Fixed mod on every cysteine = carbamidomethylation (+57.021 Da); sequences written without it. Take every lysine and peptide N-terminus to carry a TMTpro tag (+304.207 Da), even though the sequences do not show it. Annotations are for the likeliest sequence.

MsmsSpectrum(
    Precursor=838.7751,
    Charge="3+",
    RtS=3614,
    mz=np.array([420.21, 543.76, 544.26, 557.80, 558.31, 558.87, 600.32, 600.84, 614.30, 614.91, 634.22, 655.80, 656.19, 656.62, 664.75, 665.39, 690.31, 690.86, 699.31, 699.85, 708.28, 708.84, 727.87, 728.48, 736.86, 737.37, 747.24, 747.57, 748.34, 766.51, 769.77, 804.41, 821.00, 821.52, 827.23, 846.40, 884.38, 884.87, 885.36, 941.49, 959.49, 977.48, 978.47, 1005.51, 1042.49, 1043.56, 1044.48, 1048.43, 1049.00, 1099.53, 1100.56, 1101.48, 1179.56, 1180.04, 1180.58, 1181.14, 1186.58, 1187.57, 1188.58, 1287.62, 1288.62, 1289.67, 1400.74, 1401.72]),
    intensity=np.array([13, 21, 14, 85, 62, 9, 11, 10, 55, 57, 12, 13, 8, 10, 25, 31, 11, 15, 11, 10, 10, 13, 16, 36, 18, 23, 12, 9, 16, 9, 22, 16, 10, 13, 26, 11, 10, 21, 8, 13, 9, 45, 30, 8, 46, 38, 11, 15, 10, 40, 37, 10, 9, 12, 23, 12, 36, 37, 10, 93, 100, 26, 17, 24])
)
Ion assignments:
634.22,y5
747.24,y6 +L
846.40,y7 +V
1042.49,y9 +PV
1099.53,y10 +G
1186.58,y11 +S
1287.62,y12 +T
1400.74,y13 +I
420.21,b1 +D
748.34,b5
977.48,b7 +TQ
557.80,b8²⁺ +H
614.30,b9²⁺ +I
664.75,b10²⁺ +T
708.84,b11²⁺ +S
737.37,b12²⁺ +G
941.49,b16²⁺
1005.51,b17²⁺ +Q
959.49,b7-H2O
727.87,b12-H2O²⁺
699.31,b11-H2O²⁺ or y20³⁺
884.38,b15²⁺ or y16²⁺
978.47,b7 isotope
1043.56,y9 isotope
Top candidate: DLGTGTQHITSGPVVLQNCGR (99%)
Calculated monoisotopic mass: 2513.2981 Da | Explained intensity: 45% | Protein's organism: Streptomyces formicae

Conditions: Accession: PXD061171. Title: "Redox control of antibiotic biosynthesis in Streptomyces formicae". Sampled organism(s): Streptomyces formicae. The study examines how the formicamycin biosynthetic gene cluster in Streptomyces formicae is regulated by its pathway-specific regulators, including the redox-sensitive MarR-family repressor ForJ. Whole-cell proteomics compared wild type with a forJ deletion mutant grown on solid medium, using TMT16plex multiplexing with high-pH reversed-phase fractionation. The sample: material: whole-cell biomass; medium: SFM agar; time: 5 days growth. The proteins underwent trypsin digestion. Spectra were recorded on Orbitrap Eclipse using CID fragmentation. MS2 resolution: low (0.5 m/z tolerance).